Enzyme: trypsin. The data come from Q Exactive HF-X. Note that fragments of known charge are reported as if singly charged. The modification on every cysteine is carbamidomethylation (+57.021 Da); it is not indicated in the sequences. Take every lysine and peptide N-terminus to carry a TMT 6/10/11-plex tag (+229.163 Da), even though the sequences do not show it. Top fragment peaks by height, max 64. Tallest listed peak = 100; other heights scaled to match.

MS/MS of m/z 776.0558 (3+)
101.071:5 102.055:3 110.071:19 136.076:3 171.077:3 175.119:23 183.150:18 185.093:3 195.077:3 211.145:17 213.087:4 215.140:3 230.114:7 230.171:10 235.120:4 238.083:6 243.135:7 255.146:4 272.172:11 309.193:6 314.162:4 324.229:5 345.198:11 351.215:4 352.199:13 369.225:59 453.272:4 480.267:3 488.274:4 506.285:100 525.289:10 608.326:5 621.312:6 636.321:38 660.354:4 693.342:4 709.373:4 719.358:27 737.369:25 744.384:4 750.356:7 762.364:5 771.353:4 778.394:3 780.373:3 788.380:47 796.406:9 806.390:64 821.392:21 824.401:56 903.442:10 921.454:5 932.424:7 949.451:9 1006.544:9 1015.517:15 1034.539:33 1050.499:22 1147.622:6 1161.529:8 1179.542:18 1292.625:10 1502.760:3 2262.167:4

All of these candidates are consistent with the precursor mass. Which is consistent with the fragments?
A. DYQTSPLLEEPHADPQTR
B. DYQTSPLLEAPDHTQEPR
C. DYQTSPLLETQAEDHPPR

Answer: C
How many b and y ions match? 12 for A, 13 for B and 19 for C.

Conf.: 99%
Identified fragments: 506.285 y4, 806.390 b5-H2O, 369.225 y3, 824.401 b5, 636.321 b3, 1034.539 b7, 719.358 b4-H2O, 737.369 b4, 175.119 y1, 1050.499 y9, 821.392 y7, 110.071 immonium H, 183.150 internal-PL-CO, 1179.542 y10, 211.145 internal-PL, 352.199 y3-NH3, 272.172 y2, 345.198 b1, 1292.625 y11, 903.442 b6-H2O, 230.171 cleaved tag, 1006.544 a7, 796.406 a5, 949.451 y8, 1161.529 y10-H2O, 932.424 y8-NH3, 750.356 y6, 243.135 internal-LE, 230.114 internal-QT, 621.312 y5, 1147.622 b8, 921.454 b6, 101.071 immonium Q, 608.326 a3, 324.229 internal-PLL, 709.373 a4, 351.215 y3-H2O, 453.272 internal-PLLE, 255.146 y2-NH3, 235.120 internal-HP, 488.274 y4-H2O, 1502.760 y13, 102.055 immonium E, 185.093 internal-SP, 480.267 a2, 215.140 internal-LE-CO, 136.076 immonium Y